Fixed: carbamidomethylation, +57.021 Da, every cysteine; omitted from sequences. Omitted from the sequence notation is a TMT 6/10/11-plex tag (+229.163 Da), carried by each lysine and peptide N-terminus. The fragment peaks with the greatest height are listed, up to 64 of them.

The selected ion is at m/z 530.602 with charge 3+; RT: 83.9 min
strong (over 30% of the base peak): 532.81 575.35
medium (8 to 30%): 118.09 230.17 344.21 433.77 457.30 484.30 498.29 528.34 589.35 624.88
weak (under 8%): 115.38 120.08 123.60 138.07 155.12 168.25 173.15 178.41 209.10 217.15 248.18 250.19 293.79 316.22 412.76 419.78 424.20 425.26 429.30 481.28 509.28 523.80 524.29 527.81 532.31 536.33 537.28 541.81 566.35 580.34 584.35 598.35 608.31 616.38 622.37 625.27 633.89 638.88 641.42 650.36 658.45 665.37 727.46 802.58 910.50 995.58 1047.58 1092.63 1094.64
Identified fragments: 118.09 y1, 217.15 y2, 230.17 cleaved tag, 316.22 a1, 344.21 b1, 429.30 a2, 433.77 b6-H3PO4²⁺, 457.30 b2, 498.29 b7-H3PO4²⁺, 528.34 b3, 641.42 b4, 995.58 b7-H3PO4
Best candidate: NLALS(ph)RES(ph)LVV
Certainty: 99%
Could also be: none found
Modifications: phosphorylation on S5 and phosphorylation on S8
Calculated monoisotopic mass: 1588.7830 Da
Source protein: Lipolysis-stimulated lipoprotein receptor (LSR, Q86X29)
Organism: Homo sapiens
Measured neutral mass: 1588.784 Da
Residues the ladder does not order: S5-L9

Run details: The origin of the sample is Homo sapiens. Conditions of this sample: strain: HuCCT1; material: biliary tract cancer cells; extract: IMAC phosphopeptide enrichment. The peptides come from proteins digested with trypsin. MS used: Q Exactive.